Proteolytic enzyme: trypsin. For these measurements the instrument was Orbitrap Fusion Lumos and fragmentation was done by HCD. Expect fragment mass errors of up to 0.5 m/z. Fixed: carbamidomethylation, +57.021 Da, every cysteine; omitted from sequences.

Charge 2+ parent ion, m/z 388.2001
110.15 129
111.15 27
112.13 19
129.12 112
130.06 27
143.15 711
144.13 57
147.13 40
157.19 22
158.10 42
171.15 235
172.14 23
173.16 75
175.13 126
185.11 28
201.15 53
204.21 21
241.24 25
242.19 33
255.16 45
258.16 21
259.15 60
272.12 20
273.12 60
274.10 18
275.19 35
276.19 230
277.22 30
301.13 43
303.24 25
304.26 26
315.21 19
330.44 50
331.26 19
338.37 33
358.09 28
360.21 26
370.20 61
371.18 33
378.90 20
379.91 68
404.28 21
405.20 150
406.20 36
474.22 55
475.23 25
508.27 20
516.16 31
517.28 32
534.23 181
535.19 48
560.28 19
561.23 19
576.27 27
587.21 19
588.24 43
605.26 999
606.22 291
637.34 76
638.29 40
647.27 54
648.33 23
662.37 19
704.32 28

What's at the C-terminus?
That is arginine (R).

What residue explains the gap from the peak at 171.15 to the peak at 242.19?
Observed 71.04, residue mass 71.04, matched to alanine (A).

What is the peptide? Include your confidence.
AVAEETR
ID confidence: almost certain, 99%
Runners-up: -

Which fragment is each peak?
a2 143.15
y1-NH3 158.10
b2 171.15
y1 175.13
b3 242.19
y2-H2O 258.16
y2 276.19
y3 405.20
y3 M+1 406.20
y4-NH3 517.28
y4 534.23
y4 M+1 535.19
y5-NH3 588.24
y5 605.26
y5 M+1 606.22
y6 704.32

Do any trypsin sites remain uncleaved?
No missed cleavages.

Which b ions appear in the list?
b2 and b3.

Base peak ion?
At m/z 605.26: y5, corresponding to the last 5 residues (AEETR), charge 1+.

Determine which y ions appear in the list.
y1, y2, y3, y4, y5 and y6.